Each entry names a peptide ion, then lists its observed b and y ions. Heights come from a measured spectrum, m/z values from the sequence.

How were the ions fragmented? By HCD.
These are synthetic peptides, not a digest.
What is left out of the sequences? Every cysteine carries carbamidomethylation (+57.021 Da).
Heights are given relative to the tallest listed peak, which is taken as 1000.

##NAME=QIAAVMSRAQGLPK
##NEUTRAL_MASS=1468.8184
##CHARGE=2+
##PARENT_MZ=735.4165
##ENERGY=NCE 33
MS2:
244.166;1000 y2
1226.667;456 b12
1228.683;348 y12
613.367;208 y6
987.540;199 y9
1086.609;158 y10
242.150;150 b2
1157.646;150 y11
147.113;120 y1
313.187;81 b3
614.845;79 y12++
856.500;76 y8
1113.583;60 b11
384.224;56 b4
1056.562;55 b10
557.295;49 b11++
414.271;47 y4
1341.767;38 y13
357.250;30 y3
483.293;24 b5
769.468;20 y7
579.327;15 y11++
662.364;14 b13++
542.330;13 y5
385.238;13 y7++
//

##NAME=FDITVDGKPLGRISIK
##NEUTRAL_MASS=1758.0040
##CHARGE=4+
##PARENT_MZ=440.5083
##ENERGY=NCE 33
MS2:
883.572;1000 y8
692.420;702 y13++
442.290;621 y8++
592.362;618 y11++
641.896;391 y12++
263.103;352 b2
534.848;343 y10++
147.113;186 y1
461.949;141 y13+++
673.436;137 y6
786.520;79 y7
428.266;70 y12+++
395.243;62 y11+++
506.337;57 y9++
1183.716;54 y11
499.643;44 y14+++
260.197;42 y2
356.901;41 y10+++
1068.689;29 y10
537.986;29 y15+++
477.234;29 b4
393.763;24 y7++
295.196;22 y8+++
376.187;22 b3
347.229;21 y3
460.313;18 y4
//

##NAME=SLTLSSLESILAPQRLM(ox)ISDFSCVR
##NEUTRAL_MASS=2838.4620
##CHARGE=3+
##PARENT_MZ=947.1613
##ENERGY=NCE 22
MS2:
812.900;1000 y13++
848.419;722 y14++
904.961;496 y15++
1069.540;310 y18++
1005.019;255 y17++
1213.114;211 y21++
961.503;167 y16++
1169.598;162 y20++
1126.082;144 y19++
302.171;89 b3
1215.683;87 b12
831.446;86 b8
1144.646;80 b11
1320.180;74 y23++
1269.656;55 y22++
502.287;49 b5
1031.562;45 b10
201.123;42 b2
702.403;40 b7
415.255;38 b4
918.478;35 b9
589.319;29 b6
700.345;25 y11++
1243.581;23 y10
//

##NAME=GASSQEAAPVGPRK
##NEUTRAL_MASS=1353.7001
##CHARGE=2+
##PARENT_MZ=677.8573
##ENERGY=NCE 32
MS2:
653.409;1000 y6
924.526;499 y9
724.446;451 y7
795.484;396 y8
613.828;268 y12++
570.312;235 y11++
457.288;214 y4
1052.585;184 y10
216.098;149 b3
702.305;90 b8
1139.617;82 y11
560.231;77 b6
431.188;65 b5
400.267;51 y3
526.796;50 y10++
303.130;49 b4
129.066;48 b2
//

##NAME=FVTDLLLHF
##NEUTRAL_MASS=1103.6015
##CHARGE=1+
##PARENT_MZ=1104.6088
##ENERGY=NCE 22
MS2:
939.530;1000 b8
802.471;523 b7
689.387;444 b6
303.145;338 y2
416.229;225 y3
858.472;184 y7
//

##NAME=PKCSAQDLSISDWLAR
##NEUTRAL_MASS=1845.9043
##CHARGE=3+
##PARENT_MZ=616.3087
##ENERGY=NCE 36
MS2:
747.378;1000 y6
545.319;586 y4
947.495;536 y8
860.462;308 y7
660.346;239 y5
787.340;192 b7
394.174;191 b7++
175.119;188 y1
359.240;139 y3
987.456;128 b9
226.155;119 b2
246.156;74 y2
672.313;67 b6
544.255;57 b5
386.186;52 b3
1060.579;30 y9
1175.605;29 y10
900.424;25 b8
473.218;17 b4
//

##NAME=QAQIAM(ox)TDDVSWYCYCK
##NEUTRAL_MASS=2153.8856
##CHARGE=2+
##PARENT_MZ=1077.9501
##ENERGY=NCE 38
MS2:
328.162;1000 b3
630.237;949 y4
307.143;832 y2
793.301;625 y5
200.103;532 b2
470.207;457 y3
1066.412;304 y7
979.380;121 y6
1496.582;76 y11
//

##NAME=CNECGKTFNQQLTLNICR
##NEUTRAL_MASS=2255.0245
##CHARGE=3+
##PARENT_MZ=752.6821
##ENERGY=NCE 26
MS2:
776.408;1000 y6
889.492;601 y7
675.361;374 y5
684.277;361 b11++
562.277;358 y4
926.961;279 y15++
1017.551;254 y8
275.081;229 b2
404.123;214 b3
991.483;210 y16++
740.819;196 b12++
620.248;193 b10++
846.946;149 y14++
791.343;102 b13++
335.150;100 y2
448.234;85 y3
175.119;74 y1
1111.430;67 b9
997.387;63 b8
564.154;62 b4
1048.504;51 y17++
1239.488;50 b10
749.271;50 b6
509.279;49 y8++
1145.609;41 y9
818.435;39 y13++
556.218;29 b9++
573.308;24 y9++
445.250;19 y7++
630.330;18 y10++
850.318;18 b7
388.708;17 y6++
//

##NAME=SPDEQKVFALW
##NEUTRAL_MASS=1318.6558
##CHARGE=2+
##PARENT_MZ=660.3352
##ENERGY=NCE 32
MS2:
205.097;1000 y1
1002.489;530 b9
318.181;516 y2
1115.573;284 b10
784.384;223 b7
557.220;211 b5
931.452;193 b8
300.119;153 b3
685.315;127 b6
185.092;127 b2
429.162;125 b4
616.819;94 y10++
501.748;86 b9++
763.450;65 y6
1135.578;59 y9
466.230;37 b8++
891.509;36 y7
536.287;34 y4
1020.551;32 y8
389.218;18 y3
392.695;17 b7++
//

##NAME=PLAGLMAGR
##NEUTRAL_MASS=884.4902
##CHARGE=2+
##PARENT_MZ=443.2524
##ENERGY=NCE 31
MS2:
675.361;1000 y7
788.445;379 y8
604.324;284 y6
211.144;255 b2
434.218;114 y4
175.119;92 y1
282.181;71 b3
547.302;47 y5
303.178;42 y3
339.203;30 b4
232.140;8 y2
//

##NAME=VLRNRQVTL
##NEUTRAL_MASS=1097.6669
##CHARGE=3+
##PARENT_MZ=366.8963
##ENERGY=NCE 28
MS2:
132.102;1000 y1
384.235;951 b6++
433.770;714 b7++
484.293;614 b8++
320.206;372 b5++
500.307;329 y8++
//

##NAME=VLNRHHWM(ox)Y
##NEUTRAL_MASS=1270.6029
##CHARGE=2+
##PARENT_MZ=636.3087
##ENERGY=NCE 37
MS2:
757.422;1000 b6
620.363;771 b5
483.304;528 b4
379.214;307 b6++
472.254;264 b7++
329.117;180 y2
943.501;141 b7
213.160;114 b2
182.081;91 y1
//